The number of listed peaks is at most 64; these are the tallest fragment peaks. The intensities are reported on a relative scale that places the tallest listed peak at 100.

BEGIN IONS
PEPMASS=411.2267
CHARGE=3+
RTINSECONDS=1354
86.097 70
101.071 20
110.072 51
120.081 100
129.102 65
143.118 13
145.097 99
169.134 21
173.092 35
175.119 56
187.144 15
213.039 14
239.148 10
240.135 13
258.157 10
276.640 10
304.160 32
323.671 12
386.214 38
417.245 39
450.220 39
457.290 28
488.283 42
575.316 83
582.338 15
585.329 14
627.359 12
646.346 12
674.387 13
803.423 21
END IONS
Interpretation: TAQKEVSALER
Confidence in the match: 0.99
Could also be: -
Molecular formula: C51H90N16O19
Precursor mass error: +1.2 ppm
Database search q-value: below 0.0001
Measured neutral mass: 1230.658 Da
Residues whose order the peaks leave open: T1-A2, Q3-K4
Interpreted peaks:
| m/z | ion |
|---|---|
| 175.119 | y1 |
| 304.160 | y2 |
| 417.245 | y3 |
| 488.283 | y4 |
| 575.316 | y5 |
| 674.387 | y6 |
| 803.423 | y7 |
| 173.092 | b2 |
| 145.097 | a2 |
| 86.097 | imm. L/I |
| 101.071 | imm. Q |

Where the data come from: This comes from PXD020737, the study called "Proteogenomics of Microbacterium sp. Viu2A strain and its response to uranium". Sample source (organism): Microbacterium sp. The sample: strain: Viu2A. The peptides result from digestion with trypsin. Mass spectrometer used: Q Exactive HF.